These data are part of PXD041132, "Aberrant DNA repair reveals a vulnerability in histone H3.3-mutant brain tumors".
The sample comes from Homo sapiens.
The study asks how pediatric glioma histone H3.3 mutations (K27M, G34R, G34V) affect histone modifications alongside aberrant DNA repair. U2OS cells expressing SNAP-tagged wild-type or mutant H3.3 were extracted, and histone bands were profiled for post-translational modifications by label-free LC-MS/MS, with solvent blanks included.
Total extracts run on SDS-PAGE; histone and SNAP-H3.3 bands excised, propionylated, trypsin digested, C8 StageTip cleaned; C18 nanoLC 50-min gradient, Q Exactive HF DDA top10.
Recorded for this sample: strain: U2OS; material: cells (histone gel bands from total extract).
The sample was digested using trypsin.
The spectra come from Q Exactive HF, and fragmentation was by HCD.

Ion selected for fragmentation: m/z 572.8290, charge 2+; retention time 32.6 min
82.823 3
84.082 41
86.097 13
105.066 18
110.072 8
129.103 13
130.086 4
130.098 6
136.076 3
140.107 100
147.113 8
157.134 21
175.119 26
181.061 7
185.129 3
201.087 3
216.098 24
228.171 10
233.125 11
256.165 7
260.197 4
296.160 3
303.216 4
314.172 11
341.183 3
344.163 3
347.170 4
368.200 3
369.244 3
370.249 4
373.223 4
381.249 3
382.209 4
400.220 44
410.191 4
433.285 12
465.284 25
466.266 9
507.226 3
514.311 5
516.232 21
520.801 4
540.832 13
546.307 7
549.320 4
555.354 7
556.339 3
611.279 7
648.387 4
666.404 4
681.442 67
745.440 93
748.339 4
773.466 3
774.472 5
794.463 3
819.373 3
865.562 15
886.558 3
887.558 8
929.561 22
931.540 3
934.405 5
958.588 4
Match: SQK(+56.03)PVM(+15.99)VKR
Confidence: very likely
Mods: propionylation on K3 and oxidation on M6
Molecular formula: C49H89N15O14S
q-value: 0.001
Protein match: Large ribosomal subunit protein eL28 (RPL28, P46779)
Residues: 120-128
Precursor neutral mass: 1143.643 Da
Order not fixed by the main ion series: S1-Q2, M6-V7
Fragment ions: 84.082 immonium K-NH3; 175.119 y1; 216.098 b2; 303.216 y2; 344.163 int(PVM(+15.99)); 373.223 y6²⁺; 381.249 int(K(+56.03)PV); 382.209 b3-H2O; 400.220 b3; 433.285 y7-CH4SO²⁺; 465.284 y7²⁺; 520.801 y8-NH3²⁺; 540.832 p-CH4SO²⁺; 549.320 y4; 648.387 y5; 681.442 y6-CH4SO; 745.440 y6; 865.562 y7-CH4SO; 929.561 y7